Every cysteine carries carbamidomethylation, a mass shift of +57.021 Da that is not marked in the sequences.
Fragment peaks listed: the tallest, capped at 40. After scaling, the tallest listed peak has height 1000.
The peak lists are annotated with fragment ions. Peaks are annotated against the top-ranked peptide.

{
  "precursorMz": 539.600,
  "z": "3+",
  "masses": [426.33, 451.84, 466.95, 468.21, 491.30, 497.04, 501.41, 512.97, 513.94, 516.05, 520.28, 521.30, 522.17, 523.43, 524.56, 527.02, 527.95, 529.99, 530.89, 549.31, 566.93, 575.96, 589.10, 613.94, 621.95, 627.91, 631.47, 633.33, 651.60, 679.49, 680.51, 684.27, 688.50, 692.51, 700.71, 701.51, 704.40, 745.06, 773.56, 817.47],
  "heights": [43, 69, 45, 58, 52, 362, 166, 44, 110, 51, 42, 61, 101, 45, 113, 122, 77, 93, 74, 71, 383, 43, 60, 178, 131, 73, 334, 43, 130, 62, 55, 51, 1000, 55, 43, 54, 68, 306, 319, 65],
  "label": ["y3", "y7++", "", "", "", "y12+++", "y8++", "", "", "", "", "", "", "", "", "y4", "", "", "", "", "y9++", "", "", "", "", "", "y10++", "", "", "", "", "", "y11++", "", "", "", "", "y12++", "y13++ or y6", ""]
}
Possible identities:
  AGLNEMVEFVTHNR	confident, 99%
PTMs: none
Chemical formula: C69H109N21O22S
Calculated monoisotopic mass: 1615.7777 Da
Intensity explained: 59%
Bonds covered: 8 of 13
Measured neutral mass: 1615.778 Da

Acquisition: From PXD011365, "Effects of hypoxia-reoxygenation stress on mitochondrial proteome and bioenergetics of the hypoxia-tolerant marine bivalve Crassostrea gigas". The specimen is from Magallana gigas. Recorded for this sample: material: gill mitochondria; extract: phosphoprotein-enriched mitochondrial proteins. Enzymatic digestion was performed using trypsin. Fragment tolerance: 0.5 m/z.